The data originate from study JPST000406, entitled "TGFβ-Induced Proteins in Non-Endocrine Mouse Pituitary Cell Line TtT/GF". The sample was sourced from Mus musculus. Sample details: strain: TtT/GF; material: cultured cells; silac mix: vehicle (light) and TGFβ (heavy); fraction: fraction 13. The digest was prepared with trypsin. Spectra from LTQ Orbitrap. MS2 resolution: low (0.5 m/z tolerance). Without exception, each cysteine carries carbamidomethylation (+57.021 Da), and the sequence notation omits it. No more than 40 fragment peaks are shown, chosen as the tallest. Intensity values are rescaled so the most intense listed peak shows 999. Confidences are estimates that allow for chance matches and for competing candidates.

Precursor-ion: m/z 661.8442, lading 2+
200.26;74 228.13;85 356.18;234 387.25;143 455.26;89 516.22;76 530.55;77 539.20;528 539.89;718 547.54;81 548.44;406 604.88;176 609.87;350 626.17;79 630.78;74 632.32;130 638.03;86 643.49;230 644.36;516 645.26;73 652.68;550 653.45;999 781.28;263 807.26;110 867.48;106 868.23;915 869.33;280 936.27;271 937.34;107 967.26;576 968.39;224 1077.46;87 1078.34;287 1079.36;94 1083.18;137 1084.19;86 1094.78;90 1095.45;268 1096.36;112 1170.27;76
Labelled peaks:
mz,ion
387.25,y3
516.22,y4
644.36,y5
781.28,y6
868.23,y7
967.26,y8
1095.45,y9
548.44,y9²⁺
604.88,y10²⁺
228.13,b2
356.18,b3
455.26,b4
807.26,b7
936.27,b8
1083.18,b9
1170.27,b10
626.17,y5-H2O
1077.46,y9-H2O
1078.34,y9-NH3
539.20,y9-H2O²⁺
200.26,a2
652.68,prec-H2O²⁺
645.26,y5+i
869.33,y7+i
937.34,b8+i
968.39,y8+i
1079.36,y9-NH3+i
1084.19,b9+i
1096.36,y9+i
Best hit: NIQVSHQEFSK[Label:13C(6)]
Confidence: 0.99
Molecular formula: C51[13C]6H89N17O19; Matched intensity: 70%; Protein: Programmed cell death 6-interacting protein (Pdcd6ip, Q9WU78); Protein positions: 628-638; Taxon: Mus musculus; Observed mass: 1321.674 Da; Order not fixed by the main ion series: none